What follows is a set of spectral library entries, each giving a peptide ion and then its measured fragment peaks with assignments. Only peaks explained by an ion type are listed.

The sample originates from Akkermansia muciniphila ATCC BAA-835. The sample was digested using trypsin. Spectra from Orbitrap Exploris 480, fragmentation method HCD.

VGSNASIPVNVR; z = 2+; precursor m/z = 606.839
129.1022 (181)[a2] 157.0967 (56)[b2] 175.1190 (85)[y1] 186.0879 (21)[NA internal] 202.0824 (37)[SN internal] 226.1190 (21)[b3-H2O]
244.1299 (30)[b3] 255.1076 (25)[SNA-H2O internal] 259.1028 (25)[GSN internal] 273.1186 (27)[SNA internal] 330.1390 (66)[GSNA internal] 340.1615 (21)[b4-H2O]
341.1435 (35)[b4-NH3] 358.1750 (22)[b4] 388.2272 (20)[y3] 412.1847 (45)[b5-NH3] 429.2087 (62)[b5] 498.2282 (38)[b6-H2O]
548.2957 (20)[y11-H2O++] 567.3220 (42)[y5-NH3] 584.3514 (999)[y5] 611.3139 (45)[b7-H2O] 697.4362 (196)[y6] 784.4681 (547)[y7]
855.5062 (189)[y8] 969.5470 (77)[y9] 1039.5490 (19)[y10-NH3] 1056.5729 (45)[y10] 1113.6006 (80)[y11]
Reliability: 99%

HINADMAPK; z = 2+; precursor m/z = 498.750
110.0712 (817)[immonium H] 129.1024 (386)[y1-H2O] 130.0859 (64)[y1-NH3] 147.1125 (190)[y1] 223.1552 (737)[a2] 226.1541 (273)[y2-H2O]
244.1650 (999)[y2] 251.1501 (434)[b2] 301.1144 (68)[NAD internal] 315.2032 (115)[y3] 347.1833 (105)[b3-H2O] 432.1509 (76)[NADM internal]
436.2285 (80)[b4] 446.2443 (148)[y4] 490.2436 (178)[precursor-NH3++] 551.2567 (277)[b5] 682.2973 (247)[b6] 725.3412 (90)[a7]
746.3521 (547)[y7] 753.3288 (407)[b7] 859.4362 (267)[y8]
Reliability: 99%

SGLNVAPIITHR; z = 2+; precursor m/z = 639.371
110.0713 (20)[immonium H] 145.0607 (16)[b2] 175.1190 (96)[y1] 186.1237 (60)[NV-CO internal] 214.1189 (66)[NV internal] 215.1411 (21)[IT internal]
228.1342 (63)[LN internal] 240.1339 (27)[b3-H2O] 258.1449 (90)[b3] 282.1806 (14)[API internal] 285.1560 (65)[GLN internal] 344.1913 (15)[a4]
354.1735 (20)[b4-H2O] 355.1606 (47)[b4-NH3] 368.7270 (55)[y6++] 372.1877 (175)[b4] 396.2000 (18)[y3-NH3] 404.2464 (32)[y7++]
413.2281 (68)[y3] 453.2470 (26)[b5-H2O] 454.2300 (99)[b5-NH3] 471.2564 (122)[b5] 514.2991 (30)[a6] 524.2826 (28)[b6-H2O]
525.2698 (54)[b6-NH3] 526.3135 (55)[y4] 542.2928 (57)[b6] 630.8625 (18)[precursor-NH3++] 631.3635 (24)[precursor-NH3++ iso1] 719.4208 (40)[y6-NH3]
736.4460 (999)[y6] 789.4722 (16)[y7-H2O] 790.4612 (29)[y7-NH3] 807.4841 (689)[y7] 906.5528 (161)[y8] 1020.5936 (118)[y9]
Reliability: 99%

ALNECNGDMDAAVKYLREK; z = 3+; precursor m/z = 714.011
129.1022 (90)[y1-H2O] 157.1335 (999)[a2] 185.1284 (387)[b2] 216.0979 (153)[NE-CO internal] 226.0822 (112)[NE-H2O internal] 228.1343 (71)[LN internal]
244.0928 (285)[NE internal] 299.1711 (167)[b3] 347.1013 (80)[NEC internal] 428.2155 (61)[b4] 432.2567 (68)[y3] 539.3247 (127)[y9++]
545.3412 (99)[y4] 596.8364 (61)[y10++] 662.3581 (198)[y11++] 708.4080 (304)[y5] 719.8703 (101)[y12++] 748.3819 (335)[y13++]
796.8932 (92)[y14-NH3++] 805.4042 (437)[y14++] 836.5000 (291)[y6] 847.9083 (53)[y15-H2O++] 848.3972 (137)[y15-NH3++] 856.9100 (870)[y15++]
912.4247 (162)[y16-H2O++] 921.4308 (392)[y16++] 935.5696 (149)[y7] 969.4522 (59)[y17-H2O++] 969.9402 (296)[y17-NH3++] 978.4517 (715)[y17++]
1006.6064 (130)[y8] 1077.6437 (170)[y9] 1192.6719 (112)[y10] 1323.7083 (78)[y11] 1495.7573 (36)[y13]
Reliability: 99%

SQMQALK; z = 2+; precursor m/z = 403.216
101.0714 (89)[immonium Q] 129.1021 (508)[y1-H2O] 130.0863 (289)[y1-NH3] 147.1126 (547)[y1] 199.0709 (61)[b2-NH3] 216.0981 (425)[b2]
260.1969 (176)[y2] 313.1871 (72)[QAL internal] 331.1437 (345)[MQA internal] 331.2343 (189)[y3] 442.2703 (89)[y4-NH3] 459.2918 (151)[y4]
590.3322 (999)[y5] 701.3640 (377)[y6-NH3]
Reliability: 99%